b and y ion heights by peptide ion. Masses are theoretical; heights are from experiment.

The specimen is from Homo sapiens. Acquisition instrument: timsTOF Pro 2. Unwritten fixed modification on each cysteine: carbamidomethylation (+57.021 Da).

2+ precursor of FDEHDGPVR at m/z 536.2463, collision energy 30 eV
263.103 15 <b(2)>
274.187 7 <y(2)>
371.240 7 <y(3)>
392.145 14 <b(3)>
428.262 70 <y(4)>
529.204 20 <b(4)>
543.289 100 <y(5)>
644.231 22 <b(5)>
680.347 61 <y(6)>
701.253 11 <b(6)>
798.305 6 <b(7)>
809.390 39 <y(7)>
897.374 7 <b(8)>
924.417 19 <y(8)>

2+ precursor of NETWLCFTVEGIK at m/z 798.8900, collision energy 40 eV
244.093 79 <b(2)>
260.197 92 <y(2)>
345.140 96 <b(3)>
446.261 86 <y(4)>
646.377 82 <y(6)>
793.445 100 <y(7)>
953.476 27 <y(8)>
1066.560 65 <y(9)>
1252.639 8 <y(10)>

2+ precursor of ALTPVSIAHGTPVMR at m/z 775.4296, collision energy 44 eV
482.297 31 <b(5)>
502.281 31 <y(4)>
603.328 22 <y(5)>
660.350 75 <y(6)>
753.451 82 <b(8)>
797.409 77 <y(7)>
868.446 48 <y(8)>
981.530 28 <y(9)>
1068.562 48 <y(10)>
1167.630 100 <y(11)>
1264.683 38 <y(12)>

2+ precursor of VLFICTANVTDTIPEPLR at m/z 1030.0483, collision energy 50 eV
360.228 43 <b(3)>
385.256 30 <y(3)>
473.312 41 <b(4)>
514.298 29 <y(4)>
611.351 100 <y(5)>
633.343 14 <b(5)>
724.435 32 <y(6)>
734.391 19 <b(6)>
805.428 16 <b(7)>
825.483 48 <y(7)>
919.471 26 <b(8)>
940.510 35 <y(8)>
1018.539 23 <b(9)>
1041.557 45 <y(9)>
1119.587 16 <b(10)>
1140.626 27 <y(10)>
1254.669 15 <y(11)>
1325.706 28 <y(12)>
1426.754 19 <y(13)>
1448.745 14 <b(13)>
1586.784 6 <y(14)>